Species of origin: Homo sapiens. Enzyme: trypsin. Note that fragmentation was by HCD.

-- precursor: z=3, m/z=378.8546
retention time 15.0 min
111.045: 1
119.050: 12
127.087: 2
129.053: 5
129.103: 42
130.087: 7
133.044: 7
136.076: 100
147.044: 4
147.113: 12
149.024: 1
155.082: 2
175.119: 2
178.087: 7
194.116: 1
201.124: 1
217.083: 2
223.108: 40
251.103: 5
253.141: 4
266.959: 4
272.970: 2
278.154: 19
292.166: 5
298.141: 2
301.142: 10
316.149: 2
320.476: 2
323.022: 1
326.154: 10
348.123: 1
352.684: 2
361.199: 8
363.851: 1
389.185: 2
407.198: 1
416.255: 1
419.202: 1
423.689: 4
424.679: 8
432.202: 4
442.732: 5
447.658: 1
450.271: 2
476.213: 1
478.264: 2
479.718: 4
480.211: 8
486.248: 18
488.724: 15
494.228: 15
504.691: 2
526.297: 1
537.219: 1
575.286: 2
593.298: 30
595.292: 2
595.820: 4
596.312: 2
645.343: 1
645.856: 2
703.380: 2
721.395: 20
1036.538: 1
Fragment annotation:
y1 147.113
y2 278.154
y3 407.198
y4 494.228
y5 593.298
y6 721.395
y6²⁺ 361.199
y7²⁺ 442.732
y8²⁺ 486.248
b2 251.103
y1-H2O 129.103
y1-NH3 130.087
y3-H2O 389.185
y4-H2O 476.213
y5-H2O 575.286
y6-H2O 703.380
y6-NH3²⁺ 352.684
a2 223.108
int. SE 217.083
int. YK 292.166
int. VSE-H2O 298.141
int. VSE 316.149
int. SEM 348.123
int. SYKV 478.264
immonium Y 136.076
Peptide: YSYKVSEMK
Probability correct: 99%
Mods: none
Calculated monoisotopic mass: 1133.5427 Da
Precursor mass error: -0.6 ppm
Backbone bonds with an ion: 8 of 8